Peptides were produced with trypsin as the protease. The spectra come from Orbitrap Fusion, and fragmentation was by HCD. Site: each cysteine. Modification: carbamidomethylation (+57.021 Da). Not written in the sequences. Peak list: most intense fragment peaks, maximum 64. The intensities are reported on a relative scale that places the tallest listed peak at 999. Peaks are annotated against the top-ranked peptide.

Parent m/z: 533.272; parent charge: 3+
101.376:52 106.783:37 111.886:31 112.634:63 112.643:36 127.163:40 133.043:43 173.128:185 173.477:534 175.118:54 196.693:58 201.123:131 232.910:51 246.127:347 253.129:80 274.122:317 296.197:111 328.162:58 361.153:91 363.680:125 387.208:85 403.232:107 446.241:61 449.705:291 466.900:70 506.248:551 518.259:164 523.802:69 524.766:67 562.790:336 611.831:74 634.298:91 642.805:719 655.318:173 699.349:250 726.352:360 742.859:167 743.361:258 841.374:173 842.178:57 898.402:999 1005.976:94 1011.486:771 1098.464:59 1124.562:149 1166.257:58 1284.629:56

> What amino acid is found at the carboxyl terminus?
Arginine, symbol R.

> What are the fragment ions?
y1 175.118, y3 403.232, y4 518.259, y5 655.318, y5^2 328.162, y6 726.352, y6^2 363.680, y7 841.374, y8 898.402, y8^2 449.705, y9 1011.486, y9^2 506.248, y10 1124.562, y10^2 562.790, y11^2 642.805, y12^2 699.349, y13^2 742.859, b2 201.123, y11-17^2 634.298, b3-18 296.197, a2 173.128, int. IC-28 246.127, int. IC 274.122, int. SIC 361.153, int. ICI 387.208, immonium C(cam) 133.043, y13^2 M+1 743.361

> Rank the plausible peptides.
LSICILGDAHDLDR
P(correct): 0.99

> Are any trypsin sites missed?
Zero missed sites.

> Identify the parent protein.
Ribosomal protein (rpl1b, B6K3D8), residues 62 to 75 (shared; other genes: 1).

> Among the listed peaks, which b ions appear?
b2.

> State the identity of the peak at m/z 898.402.
The ion y8 gives the peak at m/z 898.402; it corresponds to the last 8 residues (GDAHDLDR), charge 1+.